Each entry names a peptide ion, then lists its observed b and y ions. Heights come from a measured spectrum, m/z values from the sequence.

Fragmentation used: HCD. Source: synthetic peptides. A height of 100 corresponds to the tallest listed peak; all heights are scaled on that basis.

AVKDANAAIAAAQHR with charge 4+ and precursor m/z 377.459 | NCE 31
171.113 10 b2
175.119 31 y1
220.622 2 y3²⁺
256.140 20 y4²⁺
291.659 32 y5²⁺
299.208 2 b3
300.161 4 b6²⁺
312.178 21 y2
327.178 60 y6²⁺
335.680 3 b7²⁺
371.198 1 b8²⁺
383.720 19 y7²⁺
414.235 7 b4
419.238 5 y8²⁺
440.236 29 y3
446.241 1 y13³⁺
454.757 2 y9²⁺
485.272 10 b5
511.274 63 y4
582.311 76 y5
599.315 21 b6
653.348 100 y6
670.352 13 b7
741.389 4 b8
766.432 8 y7
837.469 2 y8

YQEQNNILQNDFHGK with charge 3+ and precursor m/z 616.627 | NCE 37
147.113 5 y1
204.134 44 y2
244.634 1 y4²⁺
292.129 64 b2
341.193 100 y3
359.169 2 y6²⁺
421.172 23 b3
479.741 3 y8²⁺
488.262 49 y4
549.230 15 b4
603.289 24 y5
663.273 20 b5
717.331 65 y6
777.316 33 b6
845.390 48 y7
890.400 8 b7
958.474 96 y8
1071.558 11 y9
1185.601 6 y10
1299.644 5 y11

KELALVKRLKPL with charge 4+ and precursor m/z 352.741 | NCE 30
132.102 8 y1
229.155 100 y2
258.145 14 b2
285.204 6 y7³⁺
313.721 2 y5²⁺
322.899 5 y8³⁺
346.578 7 y9³⁺
357.250 2 y3
371.229 26 b3
377.769 41 y6²⁺
384.273 6 y10³⁺
391.760 3 b7²⁺
427.303 88 y7²⁺
442.266 23 b4
483.845 43 y8²⁺
519.363 36 y9²⁺
555.350 6 b5
575.905 3 y10²⁺
590.400 2 b10²⁺
754.530 16 y6
853.598 9 y7

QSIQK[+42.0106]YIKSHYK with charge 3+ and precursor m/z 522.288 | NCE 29
147.113 23 y1
216.098 6 b2
310.176 25 y2
329.182 9 b3
331.685 8 y5²⁺
388.227 3 y6²⁺
447.235 7 y3
469.758 23 y7²⁺
534.267 22 y4
554.811 100 y8²⁺
618.840 87 y9²⁺
628.343 2 b10²⁺
662.362 30 y5
675.382 53 y10²⁺
709.875 25 b11²⁺
718.898 35 y11²⁺
775.446 19 y6
938.509 18 y7
1108.615 9 y8

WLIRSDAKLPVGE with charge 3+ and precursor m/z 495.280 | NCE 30
148.060 22 y1
205.082 24 y2
300.171 6 b2
304.150 3 y3
401.203 42 y4
514.287 6 y5
536.293 4 y10²⁺
542.319 3 b9²⁺
590.846 3 b10²⁺
592.835 60 y11²⁺
640.380 8 b11²⁺
649.377 100 y12²⁺
713.419 4 y7
771.415 3 b6
842.452 3 b7
970.547 2 b8

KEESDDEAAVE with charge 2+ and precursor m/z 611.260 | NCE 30
148.060 52 y1
247.129 42 y2
258.145 2 b2
318.166 2 y3
387.187 1 b3
417.162 5 b7²⁺
452.680 13 b8²⁺
488.199 7 b9²⁺
589.246 2 b5
704.273 5 b6
833.316 16 b7
904.353 40 b8
975.390 100 b9
1074.459 17 b10

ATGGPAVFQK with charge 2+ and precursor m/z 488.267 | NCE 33
147.113 22 y1
173.092 39 b2
275.171 17 y2
287.135 6 b4
345.203 45 y6²⁺
373.713 9 y7²⁺
384.188 3 b5
402.224 2 y8²⁺
422.240 66 y3
452.748 3 y9²⁺
521.308 28 y4
592.345 22 y5
689.398 47 y6
746.420 26 y7
803.441 100 y8
904.489 7 y9

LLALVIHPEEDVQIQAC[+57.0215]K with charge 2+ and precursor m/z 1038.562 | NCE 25
147.113 2 y1
298.213 13 b3
307.143 15 y2
378.181 18 y3
411.297 16 b4
506.239 20 y4
510.365 45 b5
619.323 8 y5
623.449 29 b6
658.811 4 y11²⁺
727.341 21 y12²⁺
729.404 6 b13²⁺
747.382 5 y6
760.508 72 b7
783.883 14 y13²⁺
785.946 5 b14²⁺
833.417 8 y14²⁺
846.450 11 y7
849.975 3 b15²⁺
885.493 4 b16²⁺
889.959 11 y15²⁺
925.477 8 y16²⁺
961.477 4 y8
1090.520 3 y9
1219.562 6 y10
1230.673 9 b11
1316.615 100 y11
1329.741 9 b12
1453.674 55 y12
1457.800 7 b13
1566.758 24 y13
1570.884 13 b14
1665.827 7 y14
1698.943 10 b15
1769.980 4 b16
1778.911 3 y15

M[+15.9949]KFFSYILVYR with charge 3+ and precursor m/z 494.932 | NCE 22
175.119 3 y1
219.129 2 y3²⁺
275.671 16 y4²⁺
332.213 10 y5²⁺
338.182 18 y2
410.689 7 b6²⁺
413.745 2 y6²⁺
437.251 53 y3
467.231 9 b7²⁺
523.773 4 b8²⁺
550.335 100 y4
570.274 2 b4
657.307 9 b5
663.419 21 y5
820.370 56 b6
826.482 2 y6
933.454 21 b7
1046.538 2 b8

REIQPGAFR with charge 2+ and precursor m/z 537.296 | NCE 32
175.119 100 y1
399.235 50 b3
527.294 50 b4
547.299 50 y5
675.357 50 y6
752.405 75 b7
899.473 50 b8
917.484 75 y8

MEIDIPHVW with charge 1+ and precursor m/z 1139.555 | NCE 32
261.090 23 b2
304.166 7 y2
374.174 7 b3
441.224 20 y3
489.201 42 b4
538.277 100 y4
602.285 11 b5
651.361 8 y5
766.388 4 y6
836.397 27 b7
935.466 16 b8

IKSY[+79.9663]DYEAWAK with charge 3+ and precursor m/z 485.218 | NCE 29
147.113 34 y1
159.094 21 immonium W
218.150 52 y2
238.137 2 y4²⁺
242.186 11 b2
329.218 3 b3
344.141 11 b5²⁺
384.190 2 y6²⁺
404.229 39 y3
475.266 100 y4
572.248 7 b4
604.309 50 y5
670.782 16 y10²⁺
687.275 96 b5
767.372 11 y6
850.338 29 b6
882.399 3 y7
979.381 7 b7

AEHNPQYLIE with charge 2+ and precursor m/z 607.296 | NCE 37
148.060 38 y1
261.145 45 y2
338.146 24 b3
339.154 21 b6²⁺
420.685 13 b7²⁺
452.189 100 b4
477.227 11 b8²⁺
677.300 57 b6
840.363 74 b7
953.448 27 b8